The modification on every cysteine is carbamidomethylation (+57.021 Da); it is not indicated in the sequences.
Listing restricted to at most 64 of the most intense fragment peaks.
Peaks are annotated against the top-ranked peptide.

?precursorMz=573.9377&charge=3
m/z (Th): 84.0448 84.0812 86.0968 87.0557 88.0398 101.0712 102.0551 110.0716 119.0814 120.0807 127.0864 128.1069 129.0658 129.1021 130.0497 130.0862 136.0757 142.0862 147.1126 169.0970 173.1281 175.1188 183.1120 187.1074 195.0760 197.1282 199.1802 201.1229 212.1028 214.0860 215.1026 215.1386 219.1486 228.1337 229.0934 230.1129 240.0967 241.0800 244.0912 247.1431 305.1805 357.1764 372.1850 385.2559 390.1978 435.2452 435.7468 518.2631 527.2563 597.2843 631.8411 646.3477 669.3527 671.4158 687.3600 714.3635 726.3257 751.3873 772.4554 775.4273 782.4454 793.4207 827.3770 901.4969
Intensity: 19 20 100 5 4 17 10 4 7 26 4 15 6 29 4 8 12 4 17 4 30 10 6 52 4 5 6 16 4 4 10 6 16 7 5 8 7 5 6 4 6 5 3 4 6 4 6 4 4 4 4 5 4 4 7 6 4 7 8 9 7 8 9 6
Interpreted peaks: {"147.1126": "y1", "390.1978": "y3", "527.2563": "y4", "215.1026": "b2", "129.1021": "y1-H2O", "130.0862": "y1-NH3", "372.1850": "y3-H2O", "88.0398": "a1", "187.1074": "a2", "84.0448": "immonium E-H2O", "84.0812": "immonium K-NH3", "86.0968": "immonium L/I", "101.0712": "immonium Q", "102.0551": "immonium E", "110.0716": "immonium H", "120.0807": "immonium F"}
Putative IDs:
1. DVEFM[Oxidation]QSLVQHQDK	90%
Mods: oxidation on M5; Intensity explained: 50%; From protein: Importin subunit alpha (TRIADDRAFT_56212, B3RXH6); Order not fixed by the main ion series: D1-V2, E3-Q10, Q12-D13
Probably co-isolated: INEKPSIITEYETGK, 3+, precursor 574.64. Ions: b2 228.1337, y3 305.1805, b3 357.1764, y5 597.2843, b6 669.3527, y6 726.3257, b7 782.4454, y7 827.3770

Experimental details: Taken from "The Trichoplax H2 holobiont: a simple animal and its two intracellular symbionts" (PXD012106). Sample: Trichoplax sp. H2. Sample conditions: material: whole animals. Digestion enzyme: trypsin. MS/MS on Q Exactive, fragmentation by HCD.